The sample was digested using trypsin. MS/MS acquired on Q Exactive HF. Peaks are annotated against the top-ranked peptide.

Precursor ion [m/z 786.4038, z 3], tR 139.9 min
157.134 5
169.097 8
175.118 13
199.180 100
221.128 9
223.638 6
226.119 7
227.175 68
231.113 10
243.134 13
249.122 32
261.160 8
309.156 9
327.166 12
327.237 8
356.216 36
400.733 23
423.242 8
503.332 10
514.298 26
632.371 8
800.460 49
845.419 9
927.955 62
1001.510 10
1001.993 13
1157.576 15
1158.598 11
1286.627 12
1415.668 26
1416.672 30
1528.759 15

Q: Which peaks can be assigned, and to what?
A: {"y1": 175.118, "y5": 632.371, "y7": 800.460, "y7^2+": 400.733, "y10": 1157.576, "y11": 1286.627, "y12": 1415.668, "y13": 1528.759, "y17^2+": 927.955, "b2": 227.175, "b3": 356.216, "a2": 199.180, "PA internal": 169.097, "PAG internal": 226.119, "LE internal": 243.134, "PAGT internal": 327.166, "y12 M+1": 1416.672}

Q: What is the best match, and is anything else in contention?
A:
  ILEFPAGTIEENENPADTIKR [high, 99%]

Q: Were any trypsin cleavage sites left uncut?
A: 1: after K20.